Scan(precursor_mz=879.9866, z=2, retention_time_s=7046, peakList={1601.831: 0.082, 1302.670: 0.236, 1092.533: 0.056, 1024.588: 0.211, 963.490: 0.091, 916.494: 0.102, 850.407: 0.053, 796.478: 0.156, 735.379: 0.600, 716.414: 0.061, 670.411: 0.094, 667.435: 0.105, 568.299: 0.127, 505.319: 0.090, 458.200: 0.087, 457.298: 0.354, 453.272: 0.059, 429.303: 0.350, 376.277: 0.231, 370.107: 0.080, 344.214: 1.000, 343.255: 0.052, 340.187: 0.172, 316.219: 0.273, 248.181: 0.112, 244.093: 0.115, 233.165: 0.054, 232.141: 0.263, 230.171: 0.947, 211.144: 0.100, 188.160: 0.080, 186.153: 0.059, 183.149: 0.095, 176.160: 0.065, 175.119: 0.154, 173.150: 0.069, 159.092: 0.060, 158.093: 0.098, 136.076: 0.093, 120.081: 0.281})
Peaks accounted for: 175.119 [y1]; 232.141 [y2]; 735.379 [y6]; 850.407 [y7]; 963.490 [y8]; 1092.533 [y9]; 1302.670 [y11]; 344.214 [b1]; 457.298 [b2]; 667.435 [b4]; 796.478 [b5]; 1024.588 [b7]; 158.093 [y1-NH3]; 458.200 [y4-NH3]; 316.219 [a1]; 429.303 [a2]; 183.149 [internal LP-CO]; 211.144 [internal LP]; 244.093 [internal NE]; 340.187 [internal PLE]; 453.272 [internal LPLE]; 568.299 [internal PLELD]; 120.081 [immonium F]; 230.171 [intact tag]
Best match: (tmt)-NLPLELDFLNEGR - confident
Modified residues: a TMT 6/10/11-plex tag on the N-terminus
Precursor error: +4.1 ppm
Matched intensity: 81%
Bonds covered: 8 of 12
From protein: AarF domain-containing protein kinase 1 (Adck1, Q9D0L4)
Position in protein: 219-231
Organism: Mus musculus
Precursor neutral mass: 1757.959 Da

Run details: The analysed material came from Mus musculus. Proteins were proteolysed with trypsin. The experiment used Orbitrap Fusion Lumos as its mass spectrometer.